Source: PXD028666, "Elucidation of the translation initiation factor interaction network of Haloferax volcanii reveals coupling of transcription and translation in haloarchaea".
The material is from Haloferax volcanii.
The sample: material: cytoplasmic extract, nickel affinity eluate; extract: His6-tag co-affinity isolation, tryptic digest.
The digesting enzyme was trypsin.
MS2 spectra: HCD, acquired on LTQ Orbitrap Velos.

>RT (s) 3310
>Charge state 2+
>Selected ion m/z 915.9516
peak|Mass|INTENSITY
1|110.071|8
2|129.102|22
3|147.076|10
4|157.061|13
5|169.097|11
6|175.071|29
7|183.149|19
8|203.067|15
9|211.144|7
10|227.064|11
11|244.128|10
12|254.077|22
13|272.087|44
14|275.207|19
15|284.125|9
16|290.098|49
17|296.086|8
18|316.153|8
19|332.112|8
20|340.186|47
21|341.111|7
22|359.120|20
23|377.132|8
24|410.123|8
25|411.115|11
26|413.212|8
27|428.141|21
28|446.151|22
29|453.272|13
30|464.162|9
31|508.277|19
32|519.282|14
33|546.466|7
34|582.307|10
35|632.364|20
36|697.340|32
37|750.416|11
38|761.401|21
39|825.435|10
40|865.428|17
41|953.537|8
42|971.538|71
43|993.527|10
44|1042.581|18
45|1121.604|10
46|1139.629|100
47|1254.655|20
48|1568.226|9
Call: SSDSSIDPAPIELEDKK
Estimated confidence: 99%
Also possible: none found
Calculated monoisotopic mass: 1829.8895 Da
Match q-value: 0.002
Protein: Glycine zipper family protein (JK351_18780, A0A8T5C5V1)
Position in protein: 37-53
Protein's organism: Haloferax volcanii
Measured neutral mass: 1829.889 Da
Residues whose order the peaks leave open: P10-I11, E14-D15
Peak labels: 1139.629 is y10; 971.538 is y8; 290.098 is b3; 340.186 is internal PIE; 272.087 is b3-H2O; 697.340 is internal PIELED; 175.071 is b2; 446.151 is b5-H2O; 129.102 is y1-H2O; 761.401 is y6; 359.120 is b4-H2O; 1254.655 is y11; 632.364 is y5; 508.277 is internal PAPIE; 275.207 is y2; 183.149 is internal PI-CO; 1042.581 is y9; 203.067 is internal SD; 519.282 is y4; 157.061 is b2-H2O; 453.272 is internal PIEL; 169.097 is internal PA; 244.128 is internal DK; 147.076 is a2; 464.162 is b5; 284.125 is internal DPA; 953.537 is y8-H2O; 377.132 is b4; 316.153 is internal SID; 211.144 is internal PI